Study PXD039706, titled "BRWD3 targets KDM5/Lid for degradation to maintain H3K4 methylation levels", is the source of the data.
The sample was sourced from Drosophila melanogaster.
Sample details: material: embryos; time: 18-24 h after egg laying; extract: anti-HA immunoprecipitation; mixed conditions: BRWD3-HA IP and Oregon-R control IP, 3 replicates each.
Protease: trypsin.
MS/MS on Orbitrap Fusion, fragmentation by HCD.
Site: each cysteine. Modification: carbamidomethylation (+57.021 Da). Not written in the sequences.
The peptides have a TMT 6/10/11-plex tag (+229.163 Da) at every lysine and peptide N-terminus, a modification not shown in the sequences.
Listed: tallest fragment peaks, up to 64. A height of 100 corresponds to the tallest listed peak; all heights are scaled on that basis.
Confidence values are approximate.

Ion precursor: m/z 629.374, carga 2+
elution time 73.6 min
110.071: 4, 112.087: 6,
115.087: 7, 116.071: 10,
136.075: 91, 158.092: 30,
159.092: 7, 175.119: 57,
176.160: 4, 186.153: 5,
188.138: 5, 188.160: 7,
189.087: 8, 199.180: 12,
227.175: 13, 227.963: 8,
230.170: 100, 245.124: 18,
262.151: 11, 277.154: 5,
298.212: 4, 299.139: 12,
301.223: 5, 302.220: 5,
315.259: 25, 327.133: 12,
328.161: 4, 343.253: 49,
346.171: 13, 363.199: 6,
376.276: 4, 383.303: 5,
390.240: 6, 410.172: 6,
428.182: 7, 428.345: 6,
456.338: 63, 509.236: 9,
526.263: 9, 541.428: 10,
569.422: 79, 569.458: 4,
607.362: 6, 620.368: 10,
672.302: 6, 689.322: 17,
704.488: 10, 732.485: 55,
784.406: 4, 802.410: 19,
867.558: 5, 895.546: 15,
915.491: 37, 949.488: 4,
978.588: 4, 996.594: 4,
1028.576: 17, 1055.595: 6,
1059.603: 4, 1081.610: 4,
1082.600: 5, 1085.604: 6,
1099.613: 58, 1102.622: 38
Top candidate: LLIYYTSR (confidence 0.99)
Formula: C57[13C]4H97N12[15N]O15 | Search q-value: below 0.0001 | Residues the ladder does not order: none
Fragment ions: 175.119 y1; 262.151 y2; 363.199 y3; 526.263 y4; 689.322 y5; 802.410 y6; 915.491 y7; 343.253 b1; 456.338 b2; 569.422 b3; 732.485 b4; 895.546 b5; 996.594 b6; 158.092 y1-NH3; 245.124 y2-NH3; 346.171 y3-NH3; 509.236 y4-NH3; 672.302 y5-NH3; 978.588 b6-H2O; 315.259 a1; 428.345 a2; 541.428 a3; 704.488 a4; 867.558 a5; 620.368 prec-H2O++; 189.087 internal-TS; 199.180 internal-LI-CO; 227.175 internal-LI; 277.154 internal-IY; 299.139 internal-YY-CO; 327.133 internal-YY; 390.240 internal-LIY; 410.172 internal-YYT-H2O; 428.182 internal-YYT; 112.087 R-NH3 immonium; 136.075 Y immonium; 230.170 cleaved tag